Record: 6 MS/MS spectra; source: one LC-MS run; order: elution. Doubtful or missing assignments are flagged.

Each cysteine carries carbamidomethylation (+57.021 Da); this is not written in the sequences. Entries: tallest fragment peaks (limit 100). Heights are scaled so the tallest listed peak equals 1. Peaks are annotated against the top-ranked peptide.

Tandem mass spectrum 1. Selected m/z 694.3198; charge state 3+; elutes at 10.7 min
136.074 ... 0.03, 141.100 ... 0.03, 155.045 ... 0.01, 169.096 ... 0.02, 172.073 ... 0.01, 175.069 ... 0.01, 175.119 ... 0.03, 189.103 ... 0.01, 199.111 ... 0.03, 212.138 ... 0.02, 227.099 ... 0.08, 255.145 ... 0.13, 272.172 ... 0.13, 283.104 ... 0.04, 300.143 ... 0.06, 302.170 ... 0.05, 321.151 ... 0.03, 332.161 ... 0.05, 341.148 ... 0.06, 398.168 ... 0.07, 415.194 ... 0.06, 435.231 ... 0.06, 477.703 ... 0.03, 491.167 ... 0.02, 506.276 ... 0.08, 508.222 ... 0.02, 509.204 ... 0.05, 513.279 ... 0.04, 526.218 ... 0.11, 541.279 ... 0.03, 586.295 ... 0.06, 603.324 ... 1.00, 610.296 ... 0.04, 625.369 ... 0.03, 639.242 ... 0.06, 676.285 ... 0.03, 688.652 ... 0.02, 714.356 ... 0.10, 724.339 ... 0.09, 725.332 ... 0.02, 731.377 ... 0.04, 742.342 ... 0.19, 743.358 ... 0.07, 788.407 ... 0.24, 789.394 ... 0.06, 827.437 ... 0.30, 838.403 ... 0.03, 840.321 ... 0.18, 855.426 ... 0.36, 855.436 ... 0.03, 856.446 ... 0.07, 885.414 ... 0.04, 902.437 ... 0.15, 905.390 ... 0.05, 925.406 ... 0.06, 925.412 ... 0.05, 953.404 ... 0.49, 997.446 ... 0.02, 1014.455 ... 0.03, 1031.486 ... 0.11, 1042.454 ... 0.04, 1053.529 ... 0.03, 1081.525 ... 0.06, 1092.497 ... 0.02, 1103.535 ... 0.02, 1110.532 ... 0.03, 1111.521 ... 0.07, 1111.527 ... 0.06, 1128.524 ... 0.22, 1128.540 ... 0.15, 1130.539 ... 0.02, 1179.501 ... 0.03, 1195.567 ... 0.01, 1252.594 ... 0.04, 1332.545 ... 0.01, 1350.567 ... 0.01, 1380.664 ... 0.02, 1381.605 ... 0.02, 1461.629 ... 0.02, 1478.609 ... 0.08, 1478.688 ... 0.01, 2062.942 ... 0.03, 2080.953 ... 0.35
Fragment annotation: y1 = 175.119, y2 = 272.172, y3 = 435.231, y4 = 506.276, y5 = 603.324, y5^2 = 302.170, y6 = 731.377, y7 = 788.407, y8 = 902.437, y9 = 1031.486, y10 = 1128.540, y15^2 = 856.446, b5 = 639.242, b7 = 840.321, b8 = 953.404, b10 = 1179.501, b12 = 1350.567, b13 = 1478.609, b16^2 = 905.390, y2-NH3 = 255.145, y5-NH3 = 586.295, y6-NH3 = 714.356, y8-NH3 = 885.414, y9-NH3 = 1014.455, y10-H2O = 1110.532, y10-NH3 = 1111.521, b5-H3PO4 = 541.279, b7-H3PO4 = 742.342, b8-H3PO4 = 855.436, b10-H3PO4 = 1081.525, b11-H3PO4 = 1195.567, b12-H3PO4 = 1252.594, b12-H2O = 1332.545, b13-H3PO4 = 1380.664, b13-NH3 = 1461.629, a8 = 925.412, prec-NH3^3 = 688.652, internal-PA = 169.096, internal-PAY = 332.161, internal-PENG = 398.168, immonium Y = 136.074
Sequences that fit:
#1 S[+79.9663]DSRLSNLPENGQPAYPR, moderate, 65%
#2 SDS[+79.9663]RLSNLPENGQPAYPR, very low, 30%
Positional isomers that this scan does not fully resolve.

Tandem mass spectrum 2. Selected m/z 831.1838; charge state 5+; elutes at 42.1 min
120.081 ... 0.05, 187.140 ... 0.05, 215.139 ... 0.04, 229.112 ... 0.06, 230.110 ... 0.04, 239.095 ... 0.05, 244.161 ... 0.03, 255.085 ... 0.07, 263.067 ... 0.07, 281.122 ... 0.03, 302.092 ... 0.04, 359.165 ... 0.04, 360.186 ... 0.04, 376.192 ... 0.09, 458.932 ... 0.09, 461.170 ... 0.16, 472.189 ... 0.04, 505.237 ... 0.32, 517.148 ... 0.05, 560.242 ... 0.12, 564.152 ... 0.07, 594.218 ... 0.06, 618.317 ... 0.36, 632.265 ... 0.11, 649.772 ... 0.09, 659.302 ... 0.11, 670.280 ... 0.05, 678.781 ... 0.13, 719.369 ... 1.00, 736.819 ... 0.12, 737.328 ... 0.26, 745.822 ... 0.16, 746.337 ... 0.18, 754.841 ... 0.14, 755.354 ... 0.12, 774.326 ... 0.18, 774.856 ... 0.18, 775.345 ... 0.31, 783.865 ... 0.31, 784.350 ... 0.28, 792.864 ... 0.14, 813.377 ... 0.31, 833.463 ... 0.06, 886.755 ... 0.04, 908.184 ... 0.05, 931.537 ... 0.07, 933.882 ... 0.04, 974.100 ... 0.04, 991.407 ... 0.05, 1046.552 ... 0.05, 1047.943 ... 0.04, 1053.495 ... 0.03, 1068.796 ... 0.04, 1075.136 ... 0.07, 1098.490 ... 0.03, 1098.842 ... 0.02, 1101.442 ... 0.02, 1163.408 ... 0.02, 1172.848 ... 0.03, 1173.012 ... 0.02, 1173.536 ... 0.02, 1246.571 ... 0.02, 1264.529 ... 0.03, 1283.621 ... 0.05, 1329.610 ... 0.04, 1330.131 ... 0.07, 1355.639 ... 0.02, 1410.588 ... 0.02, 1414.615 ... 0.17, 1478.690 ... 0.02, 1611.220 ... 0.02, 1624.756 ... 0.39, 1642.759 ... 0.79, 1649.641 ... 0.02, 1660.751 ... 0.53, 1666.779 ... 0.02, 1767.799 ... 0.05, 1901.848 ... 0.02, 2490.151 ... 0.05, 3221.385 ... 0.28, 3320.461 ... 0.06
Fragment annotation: y3 = 376.192, y4 = 505.237, y5 = 618.317, y6 = 719.369, y6^2 = 360.186, y8 = 931.537, y9 = 1046.552, b15^2 = 933.882, b16^2 = 991.407, b17^2 = 1047.943, b19^2 = 1173.012, b22^2 = 1329.610, b22^3 = 886.755, b24^3 = 974.100, b27 = 3221.385, b27^2 = 1611.220, b28 = 3320.461, b28^2 = 1660.751, b30^2 = 1767.799, y3-NH3 = 359.165, b21-NH3^2 = 1264.529, immonium F = 120.081
Sequences that fit:
#1 DTTQIHTHM[+15.9949]CYSNFNDIIHSIIDM[+15.9949]DADVITIENSR, high, 90%
Formula: C174H271N49O63S3
Matched intensity: 34%
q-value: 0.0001

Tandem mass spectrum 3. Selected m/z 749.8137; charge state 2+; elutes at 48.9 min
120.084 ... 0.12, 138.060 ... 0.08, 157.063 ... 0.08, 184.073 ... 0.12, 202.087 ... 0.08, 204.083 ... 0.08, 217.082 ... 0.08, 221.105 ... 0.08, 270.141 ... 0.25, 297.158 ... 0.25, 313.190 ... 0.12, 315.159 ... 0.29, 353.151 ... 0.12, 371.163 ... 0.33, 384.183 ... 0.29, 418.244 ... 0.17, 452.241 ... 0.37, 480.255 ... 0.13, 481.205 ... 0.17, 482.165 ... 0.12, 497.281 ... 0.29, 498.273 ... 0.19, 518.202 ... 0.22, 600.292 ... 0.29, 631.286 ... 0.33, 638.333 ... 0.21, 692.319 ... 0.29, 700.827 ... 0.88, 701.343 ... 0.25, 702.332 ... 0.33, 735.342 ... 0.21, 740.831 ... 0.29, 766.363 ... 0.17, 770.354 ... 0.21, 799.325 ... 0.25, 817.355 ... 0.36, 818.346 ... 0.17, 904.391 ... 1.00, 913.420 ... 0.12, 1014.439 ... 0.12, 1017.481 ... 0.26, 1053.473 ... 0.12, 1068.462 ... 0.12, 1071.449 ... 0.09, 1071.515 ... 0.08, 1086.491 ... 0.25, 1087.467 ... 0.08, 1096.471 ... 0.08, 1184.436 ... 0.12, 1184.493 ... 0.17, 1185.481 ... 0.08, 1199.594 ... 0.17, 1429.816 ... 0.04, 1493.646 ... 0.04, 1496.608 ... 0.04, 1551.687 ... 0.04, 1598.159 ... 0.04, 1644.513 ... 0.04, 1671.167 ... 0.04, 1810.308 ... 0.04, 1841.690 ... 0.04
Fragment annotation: y3 = 371.163, y4 = 518.202, y5 = 631.286, y6 = 702.332, y7 = 817.355, y8 = 904.391, y9 = 1017.481, b4 = 482.165, y2-NH3 = 217.082, y3-H2O = 353.151, y7-H2O = 799.325, y10-H3PO4 = 1086.491, y11-H3PO4 = 1199.594, y11-H3PO4^2 = 600.292, b2-H2O = 184.073, b3-H2O = 297.158, b4-H3PO4 = 384.183, b5-H3PO4 = 497.281, b8-H3PO4 = 770.354, prec-H3PO4^2 = 700.827, internal-SLS[+79.9663]L = 481.205
Sequences that fit:
#1 NSLS[+79.9663]LSDALM[+15.9949]HTN, moderate, 80%
#2 NS[+79.9663]LSLSDALM[+15.9949]HTN, very low, 15%
Positional isomers that this scan does not fully resolve.

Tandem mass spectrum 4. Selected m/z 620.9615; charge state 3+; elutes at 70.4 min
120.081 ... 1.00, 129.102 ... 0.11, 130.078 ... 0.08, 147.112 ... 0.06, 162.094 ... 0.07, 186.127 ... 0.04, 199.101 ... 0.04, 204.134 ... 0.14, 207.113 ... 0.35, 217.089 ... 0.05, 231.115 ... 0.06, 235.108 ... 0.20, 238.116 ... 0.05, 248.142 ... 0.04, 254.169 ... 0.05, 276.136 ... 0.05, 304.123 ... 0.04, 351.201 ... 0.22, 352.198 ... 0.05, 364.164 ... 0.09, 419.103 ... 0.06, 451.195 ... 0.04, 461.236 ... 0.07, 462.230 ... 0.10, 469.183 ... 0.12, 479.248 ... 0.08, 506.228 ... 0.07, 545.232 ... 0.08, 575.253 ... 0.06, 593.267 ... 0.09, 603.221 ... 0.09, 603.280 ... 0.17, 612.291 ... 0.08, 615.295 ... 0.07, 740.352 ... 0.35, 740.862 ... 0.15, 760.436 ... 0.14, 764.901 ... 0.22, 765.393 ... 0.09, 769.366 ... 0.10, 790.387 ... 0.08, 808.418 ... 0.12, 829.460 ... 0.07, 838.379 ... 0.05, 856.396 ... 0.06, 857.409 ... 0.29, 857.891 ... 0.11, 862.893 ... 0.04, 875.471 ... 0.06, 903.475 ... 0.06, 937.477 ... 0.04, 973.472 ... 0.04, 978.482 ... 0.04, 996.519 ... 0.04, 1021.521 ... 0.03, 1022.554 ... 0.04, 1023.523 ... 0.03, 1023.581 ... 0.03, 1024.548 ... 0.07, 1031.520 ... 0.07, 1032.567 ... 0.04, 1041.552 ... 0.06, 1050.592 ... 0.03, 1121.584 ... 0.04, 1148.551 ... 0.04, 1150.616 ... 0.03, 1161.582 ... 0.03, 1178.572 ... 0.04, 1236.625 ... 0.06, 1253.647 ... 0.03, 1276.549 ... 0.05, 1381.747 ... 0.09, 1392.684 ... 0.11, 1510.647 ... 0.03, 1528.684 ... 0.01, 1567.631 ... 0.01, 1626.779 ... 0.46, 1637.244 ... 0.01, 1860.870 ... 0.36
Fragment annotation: y1 = 147.112, y2 = 204.134, y3 = 351.201, y7 = 760.436, y12 = 1392.684, y13^2 = 740.352, y14 = 1626.779, y15^2 = 857.409, b2 = 235.108, b13 = 1510.647, b15^2 = 857.891, y1-H2O = 129.102, y4-NH3 = 462.230, y8-H3PO4 = 829.460, y10-H3PO4 = 1023.581, y13-H3PO4 = 1381.747, y14-H3PO4^2 = 764.901, y15-H3PO4^2 = 808.418, b3-H2O = 364.164, b4-H2O = 451.195, a2 = 207.113, prec-NH3^3 = 615.295, prec = 1860.870, internal-QF-CO = 248.142, internal-QF = 276.136, immonium F = 120.081
Sequences that fit:
#1 FSFSDRPPS[+79.9663]PAIQFGK, high, 95%
Formula: C83H122N21O26P
Matched intensity: 61%
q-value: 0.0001

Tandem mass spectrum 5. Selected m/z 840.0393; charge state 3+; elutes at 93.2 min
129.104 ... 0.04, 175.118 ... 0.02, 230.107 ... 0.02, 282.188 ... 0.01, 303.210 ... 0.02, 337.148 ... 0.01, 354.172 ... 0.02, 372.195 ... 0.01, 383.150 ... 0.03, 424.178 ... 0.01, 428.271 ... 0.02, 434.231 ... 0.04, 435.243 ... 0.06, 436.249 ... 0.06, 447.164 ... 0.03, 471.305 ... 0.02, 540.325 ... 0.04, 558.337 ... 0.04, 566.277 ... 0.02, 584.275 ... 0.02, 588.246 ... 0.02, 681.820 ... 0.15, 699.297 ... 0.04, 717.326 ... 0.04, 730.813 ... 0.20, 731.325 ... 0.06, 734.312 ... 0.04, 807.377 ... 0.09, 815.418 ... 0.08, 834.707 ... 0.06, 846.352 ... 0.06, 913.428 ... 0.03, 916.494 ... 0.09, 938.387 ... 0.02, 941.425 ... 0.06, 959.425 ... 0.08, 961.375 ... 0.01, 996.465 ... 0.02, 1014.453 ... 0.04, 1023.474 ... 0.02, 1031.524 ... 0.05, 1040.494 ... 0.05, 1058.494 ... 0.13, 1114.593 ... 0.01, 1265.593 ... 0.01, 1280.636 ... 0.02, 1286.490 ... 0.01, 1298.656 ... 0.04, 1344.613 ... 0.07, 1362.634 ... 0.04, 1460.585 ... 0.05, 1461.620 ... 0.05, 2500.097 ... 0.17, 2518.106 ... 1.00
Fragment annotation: y1 = 175.118, y2 = 303.210, y7 = 913.428, y8 = 1014.453, y12 = 1460.585, y12^2 = 730.813, b3 = 372.195, b7 = 846.352, b8 = 959.425, b9 = 1058.494, y4-H3PO4 = 471.305, y5-H3PO4 = 558.337, y7-H3PO4 = 815.418, y8-H3PO4 = 916.494, y8-H2O = 996.465, y9-H3PO4 = 1031.524, y11-H3PO4 = 1265.593, y12-H3PO4 = 1362.634, y12-H3PO4^2 = 681.820, b3-H2O = 354.172, b5-H2O = 584.275, b6-H2O = 699.297, b8-H2O = 941.425, b9-H2O = 1040.494, prec-H3PO4^3 = 807.377
Sequences that fit:
#1 ENKTEDEIVPSM[+15.9949]DTQESS[+79.9663]VKR, moderate, 75%
#2 ENKTEDEIVPSM[+15.9949]DTQES[+79.9663]SVKR, very low, 20%
Positional isomers that this scan does not fully resolve.

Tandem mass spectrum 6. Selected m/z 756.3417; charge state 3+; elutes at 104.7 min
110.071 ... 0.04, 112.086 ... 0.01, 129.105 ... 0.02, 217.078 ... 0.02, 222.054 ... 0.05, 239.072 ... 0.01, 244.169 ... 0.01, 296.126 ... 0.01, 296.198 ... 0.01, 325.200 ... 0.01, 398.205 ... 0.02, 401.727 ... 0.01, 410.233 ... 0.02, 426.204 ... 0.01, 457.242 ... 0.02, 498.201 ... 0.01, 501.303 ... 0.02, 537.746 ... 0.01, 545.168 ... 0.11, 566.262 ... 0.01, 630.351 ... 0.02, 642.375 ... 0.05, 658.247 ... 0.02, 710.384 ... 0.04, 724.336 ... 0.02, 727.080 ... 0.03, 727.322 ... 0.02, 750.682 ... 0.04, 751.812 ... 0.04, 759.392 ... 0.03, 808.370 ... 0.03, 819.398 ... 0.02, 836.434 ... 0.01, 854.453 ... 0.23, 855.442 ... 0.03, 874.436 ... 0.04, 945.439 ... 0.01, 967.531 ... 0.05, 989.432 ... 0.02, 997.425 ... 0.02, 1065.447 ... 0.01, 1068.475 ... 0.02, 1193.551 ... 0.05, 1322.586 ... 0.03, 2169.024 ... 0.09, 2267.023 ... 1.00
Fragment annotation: y2 = 244.169, y5 = 630.351, y6 = 759.392, y7 = 874.436, y10 = 1193.551, y11 = 1322.586, b7 = 808.370, b8 = 945.439, b9^2 = 537.746, b10^2 = 566.262, y17-H2O^2 = 997.425, b3-H3PO4 = 325.200, b7-H3PO4 = 710.384, prec-NH3^3 = 750.682, prec = 2267.023, immonium H = 110.071, immonium R-NH3 = 112.086
Sequences that fit:
#1 RVS[+79.9663]LTGNHEGFDDEETRPK, moderate, 75%
#2 RVSLT[+79.9663]GNHEGFDDEETRPK, very low, 15%
Positional isomers that this scan does not fully resolve.

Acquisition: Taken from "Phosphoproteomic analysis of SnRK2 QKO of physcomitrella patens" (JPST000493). Phosphopeptide analysis by LC-MS/MS on a TripleTOF 5600; identification with Mascot and label-free quantification with Skyline. Cleaved with trypsin. Tandem mass spectra were obtained on TripleTOF 5600.